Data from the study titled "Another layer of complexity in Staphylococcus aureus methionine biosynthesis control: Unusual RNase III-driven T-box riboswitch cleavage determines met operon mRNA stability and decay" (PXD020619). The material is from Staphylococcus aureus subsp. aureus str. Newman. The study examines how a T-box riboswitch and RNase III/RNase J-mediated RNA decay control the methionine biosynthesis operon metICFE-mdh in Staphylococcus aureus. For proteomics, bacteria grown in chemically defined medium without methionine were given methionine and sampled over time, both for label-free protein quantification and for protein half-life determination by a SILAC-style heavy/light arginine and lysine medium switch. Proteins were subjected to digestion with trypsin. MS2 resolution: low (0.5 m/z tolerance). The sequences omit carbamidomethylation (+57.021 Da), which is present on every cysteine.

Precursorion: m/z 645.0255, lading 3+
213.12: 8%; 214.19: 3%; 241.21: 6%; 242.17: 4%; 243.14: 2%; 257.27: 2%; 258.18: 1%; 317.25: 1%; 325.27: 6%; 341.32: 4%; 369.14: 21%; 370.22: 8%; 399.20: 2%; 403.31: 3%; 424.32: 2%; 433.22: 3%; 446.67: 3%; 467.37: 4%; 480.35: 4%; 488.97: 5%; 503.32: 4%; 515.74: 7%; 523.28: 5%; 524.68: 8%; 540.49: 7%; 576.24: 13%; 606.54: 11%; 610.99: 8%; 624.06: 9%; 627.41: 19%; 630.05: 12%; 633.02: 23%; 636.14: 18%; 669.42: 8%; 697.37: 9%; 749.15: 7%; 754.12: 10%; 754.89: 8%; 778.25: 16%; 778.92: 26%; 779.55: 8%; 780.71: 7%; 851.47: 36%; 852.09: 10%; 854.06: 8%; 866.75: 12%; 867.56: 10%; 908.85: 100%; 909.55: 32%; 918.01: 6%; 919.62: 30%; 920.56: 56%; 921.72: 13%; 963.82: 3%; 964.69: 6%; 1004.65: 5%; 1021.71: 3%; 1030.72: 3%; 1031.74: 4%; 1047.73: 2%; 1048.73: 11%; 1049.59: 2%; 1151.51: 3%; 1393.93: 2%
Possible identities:
1) R[Label:13C(6)15N(4)]NAINLLQAFLEGDK[Label:13C(6)15N(2)]NV, probability 98%
Mods: a heavy SILAC label on R1 and a heavy SILAC label on K15 | Backbone bonds with an ion: 8 of 16 | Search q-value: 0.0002 | Order not fixed by the main ion series: R1-L7, G13-K15
Assignments:
mz,ion
403.31,b7²⁺
467.37,b8²⁺
523.28,y5-NH3
540.49,y5
576.24,b10²⁺
624.06,b11-H2O²⁺
633.02,b11²⁺
669.42,y6
697.37,b12²⁺
851.47,b15²⁺
908.85,b16²⁺
1004.65,b9
1151.51,b10
1393.93,b12